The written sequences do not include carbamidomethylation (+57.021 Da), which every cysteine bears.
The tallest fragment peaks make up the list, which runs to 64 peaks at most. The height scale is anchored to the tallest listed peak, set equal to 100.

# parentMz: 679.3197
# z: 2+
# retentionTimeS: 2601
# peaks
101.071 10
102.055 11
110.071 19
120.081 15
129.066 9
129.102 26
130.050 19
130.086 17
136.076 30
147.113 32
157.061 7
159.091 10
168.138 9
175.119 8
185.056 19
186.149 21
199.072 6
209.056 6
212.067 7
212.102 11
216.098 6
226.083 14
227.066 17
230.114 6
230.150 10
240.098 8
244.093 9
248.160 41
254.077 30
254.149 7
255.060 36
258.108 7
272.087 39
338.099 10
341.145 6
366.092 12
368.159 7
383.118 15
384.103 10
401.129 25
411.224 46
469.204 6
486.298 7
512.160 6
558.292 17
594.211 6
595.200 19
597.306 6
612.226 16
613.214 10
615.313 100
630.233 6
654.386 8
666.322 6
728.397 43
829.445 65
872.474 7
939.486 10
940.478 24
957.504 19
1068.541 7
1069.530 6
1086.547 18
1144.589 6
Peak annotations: {"147.113": "y1", "248.160": "y2", "411.224": "y3", "558.292": "y4", "615.313": "y5", "728.397": "y6", "829.445": "y7", "957.504": "y8", "1086.547": "y9", "272.087": "b2", "401.129": "b3", "630.233": "b5", "129.102": "y1-H2O", "130.086": "y1-NH3", "230.150": "y2-H2O", "597.306": "y5-H2O", "939.486": "y8-H2O", "940.478": "y8-NH3", "1068.541": "y9-H2O", "254.077": "b2-H2O", "255.060": "b2-NH3", "383.118": "b3-H2O", "384.103": "b3-NH3", "512.160": "b4-NH3", "612.226": "b5-H2O", "613.214": "b5-NH3", "130.050": "a1", "244.093": "a2", "212.102": "int QT-H2O", "230.114": "int QT", "240.098": "int EQ-H2O", "258.108": "int EQ", "368.159": "int GFY", "469.204": "int GFYT", "101.071": "immonium Q", "102.055": "immonium E", "120.081": "immonium F", "136.076": "immonium Y"}
Candidate: (+42.01)-DNEQTIGFYTK - very high
Source protein: Mitogen-activated protein kinase kinase kinase 5 (MAP3K5, Q99683) | Protein positions: 775-785 | Precursor neutral mass: 1356.625 Da

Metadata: Taxon: Homo sapiens. Sample conditions: tag: FLAG. Cleaved with trypsin. Spectra were acquired by HCD fragmentation.